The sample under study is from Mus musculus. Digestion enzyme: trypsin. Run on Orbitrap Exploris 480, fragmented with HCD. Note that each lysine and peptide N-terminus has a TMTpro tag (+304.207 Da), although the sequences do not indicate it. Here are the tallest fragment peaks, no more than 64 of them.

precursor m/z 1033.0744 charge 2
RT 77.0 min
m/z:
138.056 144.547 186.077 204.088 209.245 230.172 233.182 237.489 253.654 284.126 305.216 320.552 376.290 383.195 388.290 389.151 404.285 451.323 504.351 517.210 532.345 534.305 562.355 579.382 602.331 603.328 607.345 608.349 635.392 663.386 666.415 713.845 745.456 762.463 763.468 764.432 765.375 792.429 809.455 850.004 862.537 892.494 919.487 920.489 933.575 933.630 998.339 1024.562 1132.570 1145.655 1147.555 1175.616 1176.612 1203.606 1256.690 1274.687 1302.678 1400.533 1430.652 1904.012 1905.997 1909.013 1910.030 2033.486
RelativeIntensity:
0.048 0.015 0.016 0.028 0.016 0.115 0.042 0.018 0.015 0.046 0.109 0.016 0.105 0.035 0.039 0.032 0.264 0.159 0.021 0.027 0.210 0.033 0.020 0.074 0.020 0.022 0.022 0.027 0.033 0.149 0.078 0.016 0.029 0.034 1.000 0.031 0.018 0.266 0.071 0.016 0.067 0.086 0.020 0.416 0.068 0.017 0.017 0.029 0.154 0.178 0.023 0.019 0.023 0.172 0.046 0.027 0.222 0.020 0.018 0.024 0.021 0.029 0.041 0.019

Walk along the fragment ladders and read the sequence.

In neutral form, the 2+ precursor at m/z 1033.0744 has a mass of 2064.134 Da.

y-ion series, C-terminus onward, starting at 19.018 (water plus a proton):
y1 451.323: +432.305 = K(+304.21)
y2 579.382: +128.059 = Q
y3 666.415: +87.033 = S
y4 763.468: +97.053 = P
y5 862.537: +99.069 = V
y6 933.575: +71.038 = A
y8 1145.655: +212.080 = a gap (could be D + P, in either order)
Intact peptide (MH+) less the final y ion: 919.49 = an unassigned stretch

b series | from N-terminus | start H+ (1.007):
b1 404.285: +403.278 = V with the terminal +304.21
b2 532.345: +128.060 = Q
b3 663.386: +131.041 = M
b4 792.429: +129.043 = E
b5 920.489: +128.060 = Q
b7 1132.570: +212.081 = a gap (could be D + P, in either order)
b8 1203.606: +71.036 = A
b9 1302.678: +99.072 = V

Together the steps give VQMEQ<gap 212.081>AVPSQK, with each open stretch written as its mass.

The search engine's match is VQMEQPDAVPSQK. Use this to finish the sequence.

- PD: calculated 212.080, observed 212.081
The peptide's calculated mass is 2064.117 Da.

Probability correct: 99%
Peak assignments: y1 at 451.323, y2 at 579.382, y3 at 666.415, y4 at 763.468, y5 at 862.537, y6 at 933.575, y8 at 1145.655, b1 at 404.285, b2 at 532.345, b3 at 663.386, b4 at 792.429, b5 at 920.489, b7 at 1132.570, b8 at 1203.606, b9 at 1302.678, y2-NH3 at 562.355, y4-H2O at 745.456, y9-NH3 at 1256.690, a1 at 376.290, a2 at 504.351, a3 at 635.392, a4 at 764.432, a5 at 892.494, a8 at 1175.616, a9 at 1274.687, prec-NH3++ at 1024.562, int. PDA at 284.126, int. PDAV at 383.195, int. QME at 389.151, int. QMEQ at 517.210, whole tag at 305.216, a8 isotope at 1176.612